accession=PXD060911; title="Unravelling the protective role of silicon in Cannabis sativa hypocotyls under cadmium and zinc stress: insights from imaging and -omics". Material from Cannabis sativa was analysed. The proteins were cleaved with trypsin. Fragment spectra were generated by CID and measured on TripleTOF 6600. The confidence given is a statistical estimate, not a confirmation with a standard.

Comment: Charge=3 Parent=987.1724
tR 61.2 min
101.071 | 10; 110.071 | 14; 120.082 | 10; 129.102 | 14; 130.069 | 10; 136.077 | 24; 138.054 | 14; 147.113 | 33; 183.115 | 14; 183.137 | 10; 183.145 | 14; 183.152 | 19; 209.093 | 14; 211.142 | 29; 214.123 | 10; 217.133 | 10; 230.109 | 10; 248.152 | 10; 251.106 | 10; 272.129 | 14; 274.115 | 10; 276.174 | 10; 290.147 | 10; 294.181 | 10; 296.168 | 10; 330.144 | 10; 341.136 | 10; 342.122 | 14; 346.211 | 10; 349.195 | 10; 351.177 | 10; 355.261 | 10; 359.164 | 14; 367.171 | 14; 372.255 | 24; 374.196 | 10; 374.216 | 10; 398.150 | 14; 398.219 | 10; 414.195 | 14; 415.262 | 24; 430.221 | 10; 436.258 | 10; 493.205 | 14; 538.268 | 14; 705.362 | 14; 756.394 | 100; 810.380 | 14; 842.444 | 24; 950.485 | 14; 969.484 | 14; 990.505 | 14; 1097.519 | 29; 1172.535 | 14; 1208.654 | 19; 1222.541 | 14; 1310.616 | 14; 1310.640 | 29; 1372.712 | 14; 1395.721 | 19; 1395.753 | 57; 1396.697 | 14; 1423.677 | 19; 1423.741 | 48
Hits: {"RDGLISNPDEVNLPGPDQSITSAFAAFK": 0.90}
PTMs: none; Mass error: +7.8 ppm; Backbone bonds with an ion: 9 of 27; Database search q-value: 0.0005; Measured neutral mass: 2958.495 Da; Stretches of unproven order: R1-N7, P8-E10, V11-N12, P14-I20, T21-F24
Fragment matches:
* 756.394 = b7+
* 1423.741 = b13+
* 147.113 = y1+
* 1097.519 = b10+
* 1310.640 = b12+
* 842.444 = y8+
* 1395.721 = a13+
* 129.102 = y1-H2O+
* 183.115 = y3++
* 950.485 = b9-H2O+
* 101.071 = immonium Q
* 120.082 = immonium F
* 276.174 = y2-H2O+
* 294.181 = y2+
* 436.258 = y4+